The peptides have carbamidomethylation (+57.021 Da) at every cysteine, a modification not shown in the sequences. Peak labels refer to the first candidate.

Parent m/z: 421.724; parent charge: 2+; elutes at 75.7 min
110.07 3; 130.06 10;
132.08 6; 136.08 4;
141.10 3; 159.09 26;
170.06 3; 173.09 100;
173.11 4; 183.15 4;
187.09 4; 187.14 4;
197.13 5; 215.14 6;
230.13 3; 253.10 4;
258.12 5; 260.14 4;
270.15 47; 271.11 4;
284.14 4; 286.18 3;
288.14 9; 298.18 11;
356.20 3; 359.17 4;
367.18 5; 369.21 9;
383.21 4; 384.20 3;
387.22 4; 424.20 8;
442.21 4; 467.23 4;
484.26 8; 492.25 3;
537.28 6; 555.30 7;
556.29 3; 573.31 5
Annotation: 159.09 (immonium W), 173.09 (y2), 187.14 (TL-CO internal), 197.13 (TL-H2O internal), 215.14 (TL internal), 260.14 (a2), 270.15 (y3), 286.18 (LTA internal), 288.14 (b2), 383.21 (b3-H2O), 387.22 (TLTA internal), 484.26 (b4-H2O), 555.30 (b5-H2O), 573.31 (b5)
Assignment: WTLTAPPG
Confidence: less likely, 30%

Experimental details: Sampled organism(s): Homo sapiens. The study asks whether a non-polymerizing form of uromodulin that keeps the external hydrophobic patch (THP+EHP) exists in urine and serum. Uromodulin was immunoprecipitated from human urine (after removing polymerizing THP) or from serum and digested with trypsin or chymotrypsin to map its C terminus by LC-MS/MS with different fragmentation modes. Sample conditions: material: urine; method: Orbitrap Exploris 480, FAIMS 3 compensation voltages, 180 min gradient. The proteins had been digested by trypsin. How were the ions fragmented? By HCD.